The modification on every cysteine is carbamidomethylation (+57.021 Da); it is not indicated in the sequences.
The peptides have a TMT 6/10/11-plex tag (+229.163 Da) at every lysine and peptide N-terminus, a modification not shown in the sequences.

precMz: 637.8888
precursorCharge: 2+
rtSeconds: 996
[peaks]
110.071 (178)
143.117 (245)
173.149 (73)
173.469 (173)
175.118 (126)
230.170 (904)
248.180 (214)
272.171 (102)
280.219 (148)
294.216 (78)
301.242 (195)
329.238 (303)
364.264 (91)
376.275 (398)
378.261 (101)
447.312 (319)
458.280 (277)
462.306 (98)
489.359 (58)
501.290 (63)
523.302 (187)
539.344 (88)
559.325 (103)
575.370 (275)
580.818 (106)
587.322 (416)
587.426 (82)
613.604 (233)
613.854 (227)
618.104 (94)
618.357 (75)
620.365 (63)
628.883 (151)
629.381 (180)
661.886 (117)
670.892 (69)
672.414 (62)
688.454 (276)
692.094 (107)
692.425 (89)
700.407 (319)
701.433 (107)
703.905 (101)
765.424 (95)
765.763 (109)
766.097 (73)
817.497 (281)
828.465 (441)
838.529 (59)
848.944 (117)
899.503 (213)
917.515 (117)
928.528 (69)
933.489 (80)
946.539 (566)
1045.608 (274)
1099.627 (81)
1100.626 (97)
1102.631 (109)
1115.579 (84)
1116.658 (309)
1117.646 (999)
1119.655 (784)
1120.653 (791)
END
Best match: VEELQAK
Certainty: 0.99
Calculated monoisotopic mass: 1273.7647 Da | Mass error: -1.3 ppm | Intensity explained: 43% | Protein: Putative tropomyosin protein (CTHT_0027890, G0S7E8) | Protein positions: 22-28 | Neutral mass: 1273.763 Da
Ion assignments: 230.170 [whole tag], 301.242 [a1], 329.238 [b1], 376.275 [y1], 447.312 [y2], 458.280 [b2], 559.325 [a3], 575.370 [y3], 587.322 [b3], 628.883 [p-H2O++], 629.381 [p-NH3++], 672.414 [a4], 688.454 [y4], 700.407 [b4], 817.497 [y5], 828.465 [b5], 899.503 [b6], 928.528 [y6-H2O], 946.539 [y6]

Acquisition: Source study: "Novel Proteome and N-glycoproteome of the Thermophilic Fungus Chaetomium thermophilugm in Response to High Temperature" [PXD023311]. In terms of species, the sample is from Thermochaetoides thermophila. The protein sample was treated with trypsin for digestion. Instrument: Q Exactive Plus, HCD.